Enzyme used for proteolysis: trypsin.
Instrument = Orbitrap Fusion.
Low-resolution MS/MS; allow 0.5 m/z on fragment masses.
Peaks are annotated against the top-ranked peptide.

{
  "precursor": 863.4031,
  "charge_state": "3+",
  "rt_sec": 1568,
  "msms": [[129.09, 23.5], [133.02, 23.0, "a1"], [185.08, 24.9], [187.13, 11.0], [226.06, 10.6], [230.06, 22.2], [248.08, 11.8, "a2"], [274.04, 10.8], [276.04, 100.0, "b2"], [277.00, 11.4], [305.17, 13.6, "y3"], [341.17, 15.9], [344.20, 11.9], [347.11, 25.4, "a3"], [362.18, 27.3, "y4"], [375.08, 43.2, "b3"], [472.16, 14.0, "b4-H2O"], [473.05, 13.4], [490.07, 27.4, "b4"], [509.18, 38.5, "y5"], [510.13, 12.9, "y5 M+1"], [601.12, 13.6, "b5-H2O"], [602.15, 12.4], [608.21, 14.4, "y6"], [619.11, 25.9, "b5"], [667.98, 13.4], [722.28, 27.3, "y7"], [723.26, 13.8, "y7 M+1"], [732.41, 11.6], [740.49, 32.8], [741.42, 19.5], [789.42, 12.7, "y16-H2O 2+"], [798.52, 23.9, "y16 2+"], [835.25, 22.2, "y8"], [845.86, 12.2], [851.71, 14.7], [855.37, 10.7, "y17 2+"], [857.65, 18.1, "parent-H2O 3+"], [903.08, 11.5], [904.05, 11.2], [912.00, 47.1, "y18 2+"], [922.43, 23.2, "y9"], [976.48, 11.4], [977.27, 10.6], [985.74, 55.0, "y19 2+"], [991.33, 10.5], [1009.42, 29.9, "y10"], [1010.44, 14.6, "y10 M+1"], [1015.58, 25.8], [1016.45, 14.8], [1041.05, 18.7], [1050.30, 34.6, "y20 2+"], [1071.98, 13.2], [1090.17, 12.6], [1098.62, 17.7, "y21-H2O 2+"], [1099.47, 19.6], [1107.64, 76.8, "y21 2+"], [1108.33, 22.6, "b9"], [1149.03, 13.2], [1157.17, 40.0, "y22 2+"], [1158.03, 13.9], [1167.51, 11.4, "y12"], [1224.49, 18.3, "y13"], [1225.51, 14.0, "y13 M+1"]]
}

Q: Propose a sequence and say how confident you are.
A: C[Carbamidomethyl]DVDEFNLDKQGGTSSLNVFGSAK (confident)

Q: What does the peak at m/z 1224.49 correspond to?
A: Assignment for m/z 1224.49: y13, i.e. the last 13 residues (GGTSSLNVFGSAK), charge 1+.

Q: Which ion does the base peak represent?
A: You are looking at b2 at m/z 276.04, which corresponds to the first 2 residues (CD), charge 1+.

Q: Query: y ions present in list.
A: y3, y4, y5, y6, y7, y8, y9, y10, y12, y13, y16, y17, y18, y19, y20, y21 and y22.

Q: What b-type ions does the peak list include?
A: b2, b3, b4, b5 and b9.